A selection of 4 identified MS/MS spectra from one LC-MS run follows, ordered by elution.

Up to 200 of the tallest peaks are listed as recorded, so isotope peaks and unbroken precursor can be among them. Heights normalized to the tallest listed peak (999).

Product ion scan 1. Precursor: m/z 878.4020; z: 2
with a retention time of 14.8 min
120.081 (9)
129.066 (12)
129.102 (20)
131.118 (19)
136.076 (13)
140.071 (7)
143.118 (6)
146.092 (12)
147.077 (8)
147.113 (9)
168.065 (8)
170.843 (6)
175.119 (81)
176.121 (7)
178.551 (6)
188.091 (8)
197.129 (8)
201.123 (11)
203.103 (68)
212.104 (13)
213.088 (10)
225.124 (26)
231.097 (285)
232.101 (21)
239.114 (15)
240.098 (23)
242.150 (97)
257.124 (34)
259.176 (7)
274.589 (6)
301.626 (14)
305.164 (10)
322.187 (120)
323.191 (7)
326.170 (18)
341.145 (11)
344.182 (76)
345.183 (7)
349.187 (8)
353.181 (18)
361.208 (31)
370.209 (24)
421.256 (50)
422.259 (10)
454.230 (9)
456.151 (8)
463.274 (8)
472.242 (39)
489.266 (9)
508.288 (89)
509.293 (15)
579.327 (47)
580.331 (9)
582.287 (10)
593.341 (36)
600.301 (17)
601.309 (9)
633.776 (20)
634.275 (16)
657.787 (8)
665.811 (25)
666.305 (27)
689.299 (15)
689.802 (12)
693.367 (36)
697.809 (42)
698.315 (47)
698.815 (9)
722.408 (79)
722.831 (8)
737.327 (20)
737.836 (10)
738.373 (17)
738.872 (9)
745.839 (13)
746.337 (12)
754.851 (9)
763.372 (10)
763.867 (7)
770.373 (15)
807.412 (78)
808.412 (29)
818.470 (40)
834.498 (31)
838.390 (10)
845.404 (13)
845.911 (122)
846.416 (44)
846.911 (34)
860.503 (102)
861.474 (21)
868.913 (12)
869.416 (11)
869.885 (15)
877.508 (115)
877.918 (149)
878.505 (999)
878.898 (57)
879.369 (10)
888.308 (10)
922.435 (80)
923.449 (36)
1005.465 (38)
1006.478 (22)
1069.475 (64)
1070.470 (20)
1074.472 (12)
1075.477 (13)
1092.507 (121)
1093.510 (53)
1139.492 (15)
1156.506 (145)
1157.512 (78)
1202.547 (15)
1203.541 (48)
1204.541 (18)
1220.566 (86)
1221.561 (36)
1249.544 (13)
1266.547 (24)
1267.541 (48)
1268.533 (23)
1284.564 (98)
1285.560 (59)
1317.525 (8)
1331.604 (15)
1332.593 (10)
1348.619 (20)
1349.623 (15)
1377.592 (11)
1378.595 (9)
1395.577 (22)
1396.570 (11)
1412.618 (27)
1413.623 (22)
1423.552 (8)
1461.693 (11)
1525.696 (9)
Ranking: {"TELQQSM[Oxidation]DNNASVFR": "99%"}
Modifications: oxidation on M7; Error: +0.0 ppm; Explained intensity: 47%
Assigned peaks: [(120.081, "imm. F"), (175.119, "y_1"), (176.121, "y_1 isotope"), (203.103, "a_2"), (213.088, "b_2-H2O"), (231.097, "b_2"), (232.101, "b_2 isotope"), (242.150, "internal LQ"), (257.124, "internal QQ"), (305.164, "y_2-NH3"), (322.187, "y_2"), (323.191, "y_2 isotope"), (326.170, "b_3-H2O"), (344.182, "b_3"), (345.183, "b_3 isotope"), (370.209, "internal LQQ"), (421.256, "y_3"), (422.259, "y_3 isotope"), (454.230, "b_4-H2O"), (472.242, "b_4"), (508.288, "y_4"), (509.293, "y_4 isotope"), (579.327, "y_5"), (580.331, "y_5 isotope"), (582.287, "b_5-H2O"), (600.301, "b_5"), (601.309, "b_5 isotope"), (633.776, "y_11-H2O++"), (634.275, "y_11-H2O++ isotope"), (693.367, "y_6"), (697.809, "y_12-H2O++"), (698.315, "y_12-H2O++ isotope"), (698.815, "y_12-H2O++ 2nd isotope"), (754.851, "y_13-NH3++"), (770.373, "b_7-CH4SO"), (807.412, "y_7"), (808.412, "y_7 isotope"), (869.885, "precursor-NH3++"), (922.435, "y_8"), (1069.475, "y_9"), (1070.470, "y_9 isotope"), (1092.507, "y_10-CH4SO"), (1093.510, "y_10-CH4SO isotope"), (1156.506, "y_10"), (1157.512, "y_10 isotope"), (1220.566, "y_11-CH4SO"), (1221.561, "y_11-CH4SO isotope"), (1266.547, "y_11-H2O"), (1267.541, "y_11-NH3"), (1284.564, "y_11"), (1285.560, "y_11 isotope"), (1348.619, "y_12-CH4SO"), (1349.623, "y_12-CH4SO isotope"), (1412.618, "y_12"), (1413.623, "y_12 isotope"), (1525.696, "y_13")]

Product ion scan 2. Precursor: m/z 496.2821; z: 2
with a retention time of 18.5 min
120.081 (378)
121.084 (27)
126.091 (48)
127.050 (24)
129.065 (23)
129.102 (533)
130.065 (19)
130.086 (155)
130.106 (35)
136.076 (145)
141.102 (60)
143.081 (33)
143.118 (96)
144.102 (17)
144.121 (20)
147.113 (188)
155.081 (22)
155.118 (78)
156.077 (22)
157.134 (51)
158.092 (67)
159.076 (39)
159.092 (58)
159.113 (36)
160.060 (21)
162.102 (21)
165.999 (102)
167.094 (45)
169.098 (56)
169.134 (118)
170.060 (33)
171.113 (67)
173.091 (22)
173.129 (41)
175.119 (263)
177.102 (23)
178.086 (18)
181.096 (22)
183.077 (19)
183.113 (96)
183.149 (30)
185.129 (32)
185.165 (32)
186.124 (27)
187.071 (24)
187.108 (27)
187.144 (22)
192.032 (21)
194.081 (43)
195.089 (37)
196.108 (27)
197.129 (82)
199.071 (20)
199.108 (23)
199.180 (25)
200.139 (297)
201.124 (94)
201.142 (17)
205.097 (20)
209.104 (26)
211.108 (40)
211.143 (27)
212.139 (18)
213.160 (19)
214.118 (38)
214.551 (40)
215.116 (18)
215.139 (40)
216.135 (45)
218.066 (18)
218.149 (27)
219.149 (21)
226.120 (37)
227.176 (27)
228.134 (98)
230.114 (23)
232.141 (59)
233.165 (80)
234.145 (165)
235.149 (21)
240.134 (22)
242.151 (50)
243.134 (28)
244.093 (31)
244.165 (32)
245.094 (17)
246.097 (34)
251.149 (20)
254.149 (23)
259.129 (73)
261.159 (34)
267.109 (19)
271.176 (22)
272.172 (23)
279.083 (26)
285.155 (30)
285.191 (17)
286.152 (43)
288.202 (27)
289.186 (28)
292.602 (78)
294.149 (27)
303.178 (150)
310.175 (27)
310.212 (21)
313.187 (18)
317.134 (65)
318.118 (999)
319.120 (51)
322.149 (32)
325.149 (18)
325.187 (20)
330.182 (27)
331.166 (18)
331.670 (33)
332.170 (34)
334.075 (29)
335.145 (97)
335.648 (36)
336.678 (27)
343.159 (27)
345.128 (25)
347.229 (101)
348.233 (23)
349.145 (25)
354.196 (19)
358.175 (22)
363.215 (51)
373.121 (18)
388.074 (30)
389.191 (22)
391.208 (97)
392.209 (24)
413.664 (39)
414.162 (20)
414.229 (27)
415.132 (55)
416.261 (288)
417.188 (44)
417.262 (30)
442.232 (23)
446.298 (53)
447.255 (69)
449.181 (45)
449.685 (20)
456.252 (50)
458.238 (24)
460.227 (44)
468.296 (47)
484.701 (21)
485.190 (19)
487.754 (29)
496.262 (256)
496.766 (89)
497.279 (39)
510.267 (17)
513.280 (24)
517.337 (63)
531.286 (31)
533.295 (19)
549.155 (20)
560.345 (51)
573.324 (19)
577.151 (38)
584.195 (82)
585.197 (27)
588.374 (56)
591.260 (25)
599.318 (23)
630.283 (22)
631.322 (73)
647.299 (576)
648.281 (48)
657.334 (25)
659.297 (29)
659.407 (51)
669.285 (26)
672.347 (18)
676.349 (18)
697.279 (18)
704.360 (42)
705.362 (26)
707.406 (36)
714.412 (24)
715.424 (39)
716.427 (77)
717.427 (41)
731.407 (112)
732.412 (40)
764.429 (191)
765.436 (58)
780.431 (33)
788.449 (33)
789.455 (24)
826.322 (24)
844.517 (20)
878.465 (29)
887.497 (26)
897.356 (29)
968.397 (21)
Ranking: {"NLGFISAAAK": "99%"}
Modifications: none; Error: -0.2 ppm; Explained intensity: 21%
Assigned peaks: [(120.081, "imm. F"), (121.084, "imm. F isotope"), (129.102, "y_1-H2O"), (130.086, "y_1-NH3"), (130.106, "y_1-H2O isotope"), (147.113, "y_1"), (200.139, "a_2"), (201.124, "y_2-NH3"), (201.142, "a_2 isotope"), (211.108, "b_2-NH3"), (218.149, "y_2"), (228.134, "b_2"), (271.176, "y_3-H2O"), (285.155, "b_3"), (289.186, "y_3"), (447.255, "y_5"), (560.345, "y_6"), (707.406, "y_7"), (764.429, "y_8"), (765.436, "y_8 isotope")]

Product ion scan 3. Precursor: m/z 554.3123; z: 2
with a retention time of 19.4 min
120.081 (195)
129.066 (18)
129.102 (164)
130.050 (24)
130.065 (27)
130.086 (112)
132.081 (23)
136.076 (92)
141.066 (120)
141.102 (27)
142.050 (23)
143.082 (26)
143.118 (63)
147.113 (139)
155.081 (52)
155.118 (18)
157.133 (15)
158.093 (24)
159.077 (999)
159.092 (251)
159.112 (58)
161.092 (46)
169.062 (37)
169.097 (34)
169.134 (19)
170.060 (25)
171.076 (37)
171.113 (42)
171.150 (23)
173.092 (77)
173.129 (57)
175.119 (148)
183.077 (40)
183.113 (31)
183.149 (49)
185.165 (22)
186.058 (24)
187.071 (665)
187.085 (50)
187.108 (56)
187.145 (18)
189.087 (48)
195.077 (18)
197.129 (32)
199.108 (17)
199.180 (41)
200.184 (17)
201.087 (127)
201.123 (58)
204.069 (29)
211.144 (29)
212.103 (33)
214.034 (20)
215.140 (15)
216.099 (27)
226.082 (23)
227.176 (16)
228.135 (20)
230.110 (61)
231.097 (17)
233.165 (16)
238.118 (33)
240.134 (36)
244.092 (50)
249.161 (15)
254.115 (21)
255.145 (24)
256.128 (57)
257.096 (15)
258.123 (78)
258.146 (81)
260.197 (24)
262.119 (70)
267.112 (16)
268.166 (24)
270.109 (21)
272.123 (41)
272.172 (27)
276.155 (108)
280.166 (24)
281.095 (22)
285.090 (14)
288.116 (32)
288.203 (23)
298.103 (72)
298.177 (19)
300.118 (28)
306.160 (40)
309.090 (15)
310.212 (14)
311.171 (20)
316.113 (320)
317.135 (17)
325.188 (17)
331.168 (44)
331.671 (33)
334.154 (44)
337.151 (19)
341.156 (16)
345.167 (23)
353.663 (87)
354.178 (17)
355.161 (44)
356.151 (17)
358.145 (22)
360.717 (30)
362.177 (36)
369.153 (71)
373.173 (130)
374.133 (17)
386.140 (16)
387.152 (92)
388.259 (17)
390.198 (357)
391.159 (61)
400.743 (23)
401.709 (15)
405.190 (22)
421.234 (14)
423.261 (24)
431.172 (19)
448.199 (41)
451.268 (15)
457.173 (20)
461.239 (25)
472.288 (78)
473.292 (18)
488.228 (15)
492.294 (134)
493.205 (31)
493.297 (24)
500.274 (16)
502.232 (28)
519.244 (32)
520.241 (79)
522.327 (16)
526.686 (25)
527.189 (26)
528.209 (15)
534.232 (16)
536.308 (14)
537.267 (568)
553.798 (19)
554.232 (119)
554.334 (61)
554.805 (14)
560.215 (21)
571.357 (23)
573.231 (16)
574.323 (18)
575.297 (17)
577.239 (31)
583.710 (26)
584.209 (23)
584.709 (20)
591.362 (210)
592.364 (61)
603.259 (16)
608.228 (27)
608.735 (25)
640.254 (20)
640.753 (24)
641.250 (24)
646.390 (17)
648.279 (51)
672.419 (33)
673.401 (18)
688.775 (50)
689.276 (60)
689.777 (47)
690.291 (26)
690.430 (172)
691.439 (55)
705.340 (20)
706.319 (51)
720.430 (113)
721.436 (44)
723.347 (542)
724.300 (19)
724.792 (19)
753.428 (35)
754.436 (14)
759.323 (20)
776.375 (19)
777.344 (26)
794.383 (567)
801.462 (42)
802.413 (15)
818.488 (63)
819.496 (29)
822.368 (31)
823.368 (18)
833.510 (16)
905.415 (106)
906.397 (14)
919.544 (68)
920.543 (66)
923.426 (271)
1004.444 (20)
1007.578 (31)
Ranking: {"TSTQVVGFLR": "90%"}
Modifications: none; Error: +1.5 ppm; Explained intensity: 12%
Assigned peaks: [(120.081, "imm. F"), (158.093, "y_1-NH3"), (161.092, "a_2"), (171.076, "b_2-H2O"), (175.119, "y_1"), (189.087, "b_2"), (272.123, "b_3-H2O"), (288.203, "y_2"), (451.268, "y_8-H2O++"), (492.294, "y_4"), (493.297, "y_4 isotope"), (591.362, "y_5"), (592.364, "y_5 isotope"), (673.401, "y_6-NH3"), (690.430, "y_6"), (691.439, "y_6 isotope"), (801.462, "y_7-NH3"), (802.413, "b_8-H2O"), (818.488, "y_7"), (819.496, "y_7 isotope"), (919.544, "y_8")]
Probably co-isolated: VSSLPTVYLK, charge 2, m/z 553.83; its peaks: y_1 147.113, b_2 187.108, y_2 260.197, y_3 423.261, y_4 522.327, y_6 720.430, y_7 833.510, y_8 920.543, y_9 1007.578

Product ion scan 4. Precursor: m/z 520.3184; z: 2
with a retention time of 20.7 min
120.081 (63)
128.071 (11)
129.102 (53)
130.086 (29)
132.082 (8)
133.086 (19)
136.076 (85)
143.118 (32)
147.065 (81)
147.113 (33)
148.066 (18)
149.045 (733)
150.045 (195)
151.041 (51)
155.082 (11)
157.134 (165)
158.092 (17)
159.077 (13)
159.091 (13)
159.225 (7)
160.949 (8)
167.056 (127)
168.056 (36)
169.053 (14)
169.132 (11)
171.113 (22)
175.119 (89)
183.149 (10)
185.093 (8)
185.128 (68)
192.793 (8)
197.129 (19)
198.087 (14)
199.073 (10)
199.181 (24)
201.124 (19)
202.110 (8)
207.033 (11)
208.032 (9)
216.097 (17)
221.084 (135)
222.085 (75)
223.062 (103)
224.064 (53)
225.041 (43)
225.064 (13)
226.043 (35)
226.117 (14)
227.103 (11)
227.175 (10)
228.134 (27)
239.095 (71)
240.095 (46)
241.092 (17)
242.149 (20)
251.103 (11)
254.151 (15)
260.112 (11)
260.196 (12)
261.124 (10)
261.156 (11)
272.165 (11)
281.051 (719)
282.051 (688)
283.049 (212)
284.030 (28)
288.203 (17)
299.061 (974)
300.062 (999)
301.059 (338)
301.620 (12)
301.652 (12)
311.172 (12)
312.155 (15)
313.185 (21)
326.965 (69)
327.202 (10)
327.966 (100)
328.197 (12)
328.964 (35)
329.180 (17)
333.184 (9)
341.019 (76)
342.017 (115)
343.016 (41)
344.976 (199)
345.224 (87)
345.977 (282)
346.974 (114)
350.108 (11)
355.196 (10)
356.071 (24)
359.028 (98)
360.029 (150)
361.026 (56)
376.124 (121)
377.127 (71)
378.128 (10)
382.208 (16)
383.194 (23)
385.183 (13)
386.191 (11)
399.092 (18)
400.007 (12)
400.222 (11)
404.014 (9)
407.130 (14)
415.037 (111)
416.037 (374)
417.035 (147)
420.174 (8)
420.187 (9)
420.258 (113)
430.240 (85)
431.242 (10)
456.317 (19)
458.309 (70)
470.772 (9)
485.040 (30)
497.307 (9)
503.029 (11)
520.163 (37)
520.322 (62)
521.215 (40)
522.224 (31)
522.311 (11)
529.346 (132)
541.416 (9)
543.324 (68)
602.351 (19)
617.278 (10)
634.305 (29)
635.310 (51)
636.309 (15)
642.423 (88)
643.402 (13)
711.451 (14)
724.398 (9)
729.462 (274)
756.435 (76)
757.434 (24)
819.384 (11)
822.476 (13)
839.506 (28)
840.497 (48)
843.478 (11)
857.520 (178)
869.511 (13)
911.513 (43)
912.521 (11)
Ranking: {"GLINVLPTGR": "90%"}
Modifications: none; Error: +3.5 ppm; Explained intensity: 4%
Assigned peaks: [(143.118, "a_2"), (158.092, "y_1-NH3"), (171.113, "b_2"), (175.119, "y_1"), (272.165, "y_5++"), (313.185, "y_6-NH3++"), (333.184, "y_3"), (430.240, "y_4"), (431.242, "y_4 isotope"), (497.307, "b_5"), (543.324, "y_5"), (756.435, "y_7"), (757.434, "y_7 isotope"), (869.511, "y_8")]

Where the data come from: Protein cleavage by trypsin. Acquisition details: instrument Q Exactive HF, fragmentation HCD.